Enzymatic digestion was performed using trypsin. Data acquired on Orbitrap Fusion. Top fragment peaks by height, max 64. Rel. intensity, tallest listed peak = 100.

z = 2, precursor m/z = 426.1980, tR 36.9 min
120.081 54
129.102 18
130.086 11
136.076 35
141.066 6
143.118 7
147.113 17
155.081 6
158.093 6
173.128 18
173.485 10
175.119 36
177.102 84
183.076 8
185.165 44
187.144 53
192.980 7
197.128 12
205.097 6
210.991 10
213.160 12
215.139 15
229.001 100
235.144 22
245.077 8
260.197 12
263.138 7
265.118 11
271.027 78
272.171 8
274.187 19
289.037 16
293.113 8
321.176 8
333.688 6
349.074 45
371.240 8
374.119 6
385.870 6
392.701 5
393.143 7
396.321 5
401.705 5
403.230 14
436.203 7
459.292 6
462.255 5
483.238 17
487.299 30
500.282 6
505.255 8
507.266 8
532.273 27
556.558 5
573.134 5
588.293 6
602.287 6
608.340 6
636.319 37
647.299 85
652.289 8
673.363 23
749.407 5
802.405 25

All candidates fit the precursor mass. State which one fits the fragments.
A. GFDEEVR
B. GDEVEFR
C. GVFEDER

The answer is GFDEEVR, option A.

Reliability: 0.99
Labelled peaks: 120.081 [Imm-F]; 158.093 [y1-NH3]; 175.119 [y1]; 177.102 [a2]; 205.097 [b2]; 274.187 [y2]; 374.119 [int(DEE)]; 403.230 [y3]; 532.273 [y4]; 647.299 [y5]